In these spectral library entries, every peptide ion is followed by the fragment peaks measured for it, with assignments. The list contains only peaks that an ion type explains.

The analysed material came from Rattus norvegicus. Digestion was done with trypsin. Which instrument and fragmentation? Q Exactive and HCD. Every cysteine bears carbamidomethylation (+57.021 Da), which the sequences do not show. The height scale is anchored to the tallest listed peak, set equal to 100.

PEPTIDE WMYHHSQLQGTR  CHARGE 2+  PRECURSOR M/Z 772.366
175.12/41 "y1"
273.14/14 "YH-CO internal"
290.13/32 "a2"
301.13/18 "YH internal"
318.13/32 "b2"
333.19/10 "y3"
590.26/22 "a4"
618.25/16 "b4"
702.40/12 "y6"
789.42/73 "y7"
926.48/100 "y8"
1063.55/32 "y9"
1226.63/18 "y10"
Probability correct: 99%

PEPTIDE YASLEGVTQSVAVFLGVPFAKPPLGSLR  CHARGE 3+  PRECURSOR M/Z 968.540
175.12/15 "y1"
207.11/14 "a2"
235.11/19 "b2"
304.13/17 "b3-H2O"
322.14/21 "b3"
361.22/12 "y7-H2O 2+"
591.85/13 "y11 2+"
739.45/58 "y7"
867.54/8 "y8"
885.03/7 "y17 2+"
978.08/9 "y19 2+"
1042.11/7 "y20 2+"
1092.63/21 "y21 2+"
1170.69/16 "y23 2+"
1182.70/100 "y11"
1235.20/11 "y24 2+"
1338.79/32 "y13"
1451.87/16 "y14"
1598.94/21 "y15"
1769.06/7 "y17"
Probability correct: 99%

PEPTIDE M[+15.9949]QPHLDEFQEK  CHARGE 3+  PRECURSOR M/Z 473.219
147.11/100 "y1"
212.10/37 "b2-CH4SO"
258.15/45 "y2-H2O"
276.10/28 "b2"
276.16/33 "y2"
387.19/36 "y3-NH3"
446.21/51 "y7-NH3 2+"
523.25/40 "y8 2+"
551.28/44 "y4"
571.78/24 "y9 2+"
627.29/34 "y10-NH3 2+"
680.32/43 "y5"
795.35/99 "y6"
908.44/61 "y7"
Probability correct: 99%

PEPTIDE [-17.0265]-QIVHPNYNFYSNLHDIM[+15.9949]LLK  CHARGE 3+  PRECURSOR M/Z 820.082
147.11/49 "y1"
199.18/17 "LL-CO internal"
209.14/18 "VH-CO internal"
212.10/28 "PN internal"
227.18/20 "LL internal"
235.12/16 "HP internal"
237.14/21 "VH internal"
251.15/21 "LH internal"
260.20/35 "y2"
261.12/18 "IM[+15.9949] internal"
373.28/12 "y3"
433.26/65 "a4"
443.25/16 "y7 2+"
461.25/100 "b4"
489.21/13 "PNYN internal"
520.32/16 "y4"
636.28/12 "PNYNF internal"
672.34/16 "b6"
712.35/14 "y17 3+"
748.43/23 "y6"
835.41/27 "b7"
885.49/48 "y7"
913.42/24 "b15 2+"
913.92/32 "b15 2+ isotope"
949.45/74 "b8"
967.49/13 "y16-CH4SO 2+"
967.99/18 "y16-CH4SO 2+ isotope"
969.95/12 "b16 2+"
970.45/21 "b16 2+ isotope"
999.49/18 "y16 2+"
1043.48/27 "b17 2+"
1096.52/80 "b9"
1135.64/17 "y10-CH4SO"
1199.65/23 "y10"
1259.59/21 "b10"
1460.65/25 "b12"
1573.73/13 "b13"
1574.74/17 "b13 isotope"
Probability correct: 99%

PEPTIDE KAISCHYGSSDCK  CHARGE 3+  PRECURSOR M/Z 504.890
147.11/50 "y1"
182.13/9 "b2-H2O"
183.11/13 "b2-NH3"
200.14/11 "b2"
289.13/16 "y2-H2O"
290.12/13 "y2-NH3"
307.14/100 "y2"
385.13/9 "SCH internal"
509.20/9 "y4"
596.23/8 "y5"
653.25/67 "y6"
697.35/28 "b6"
816.32/52 "y7"
953.37/17 "y8"
1200.43/11 "y10"
Probability correct: 99%